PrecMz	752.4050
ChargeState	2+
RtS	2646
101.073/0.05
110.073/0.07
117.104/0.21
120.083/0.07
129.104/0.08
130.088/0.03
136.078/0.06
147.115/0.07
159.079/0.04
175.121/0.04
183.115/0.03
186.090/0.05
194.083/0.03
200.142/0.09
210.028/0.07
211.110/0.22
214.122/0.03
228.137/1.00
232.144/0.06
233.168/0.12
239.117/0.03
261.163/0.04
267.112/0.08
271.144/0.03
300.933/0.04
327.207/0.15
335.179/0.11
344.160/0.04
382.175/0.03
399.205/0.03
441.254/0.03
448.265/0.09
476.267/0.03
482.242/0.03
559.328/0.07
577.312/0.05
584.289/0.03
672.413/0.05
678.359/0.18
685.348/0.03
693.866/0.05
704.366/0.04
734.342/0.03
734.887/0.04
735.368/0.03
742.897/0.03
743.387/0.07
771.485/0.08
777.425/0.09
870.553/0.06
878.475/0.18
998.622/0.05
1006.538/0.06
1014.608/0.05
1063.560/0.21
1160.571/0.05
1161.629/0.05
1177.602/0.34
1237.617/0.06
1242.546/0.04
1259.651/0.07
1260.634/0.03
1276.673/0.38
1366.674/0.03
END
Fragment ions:
  147.115 y1+
  335.179 y3+
  448.265 y4+
  577.312 y5+
  678.359 y6+
  777.425 y7+
  878.475 y8+
  1006.538 y9+
  1063.560 y10+
  1177.602 y11+
  1276.673 y12+
  228.137 b2+
  327.207 b3+
  441.254 b4+
  129.104 y1-H2O+
  130.088 y1-NH3+
  1160.571 y11-NH3+
  1259.651 y12-NH3+
  693.866 y13-H2O++
  211.110 b2-NH3+
  200.142 a2+
  186.090 internal GQ
  214.122 internal VN
  271.144 internal VNG
  399.205 internal QVNG
  101.073 immonium Q
Ranking:
* VQVNGQTVTELGMK (99%)
Mass error: +12.7 ppm
Explained intensity: 65%
Protein match: Pseudouridine synthase (KII88_07675, A0AB35G0T3)
Probable co-eluting peptide: SAGQYQVVIGNAVAK [z=2] - b2+ 159.079, b4+ 344.160, y6+ 559.328, y7+ 672.413, y8+ 771.485, y9+ 870.553

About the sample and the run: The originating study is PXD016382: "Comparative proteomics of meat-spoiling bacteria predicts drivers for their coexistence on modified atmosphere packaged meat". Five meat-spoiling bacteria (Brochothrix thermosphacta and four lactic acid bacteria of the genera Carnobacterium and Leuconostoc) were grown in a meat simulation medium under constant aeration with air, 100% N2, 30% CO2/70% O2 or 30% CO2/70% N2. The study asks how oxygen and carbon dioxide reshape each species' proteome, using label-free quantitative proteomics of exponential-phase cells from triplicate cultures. The digest was prepared with trypsin. Precursors were fragmented using HCD; instrument: Q Exactive HF-X.